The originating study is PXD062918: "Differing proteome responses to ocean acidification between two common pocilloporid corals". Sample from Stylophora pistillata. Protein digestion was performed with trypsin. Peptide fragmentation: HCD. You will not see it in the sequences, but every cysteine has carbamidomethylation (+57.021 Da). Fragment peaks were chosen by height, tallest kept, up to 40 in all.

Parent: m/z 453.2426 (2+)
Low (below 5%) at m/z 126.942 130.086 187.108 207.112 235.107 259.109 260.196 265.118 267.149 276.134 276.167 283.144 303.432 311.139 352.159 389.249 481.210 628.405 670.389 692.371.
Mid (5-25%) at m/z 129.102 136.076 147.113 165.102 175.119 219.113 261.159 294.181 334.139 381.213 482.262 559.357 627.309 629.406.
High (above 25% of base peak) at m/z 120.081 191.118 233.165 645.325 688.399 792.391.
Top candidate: LFYTSFK, probability 99%
Formula: C46H64N8O11 | Calculated mass: 904.4695 Da | Bonds covered: 6 of 6 | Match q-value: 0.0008 | Protein match: Bis(5'-adenosyl)-triphosphatase enpp4 (enpp4, A0A2B4RFR5) | Position in protein: 193-199 | Protein's organism: Stylophora pistillata | Measured neutral mass: 904.471 Da
Peak identities: 120.081 [imm(F)], 129.102 [y1-H2O], 130.086 [y1-NH3], 136.076 [imm(Y)], 147.113 [y1], 207.112 [int. SF-CO], 233.165 [a2], 235.107 [int. SF], 261.159 [b2], 265.118 [int. YT], 283.144 [int. FY-CO], 294.181 [y2], 311.139 [int. FY], 381.213 [y3], 482.262 [y4], 627.309 [y5-H2O], 645.325 [y5], 792.391 [y6]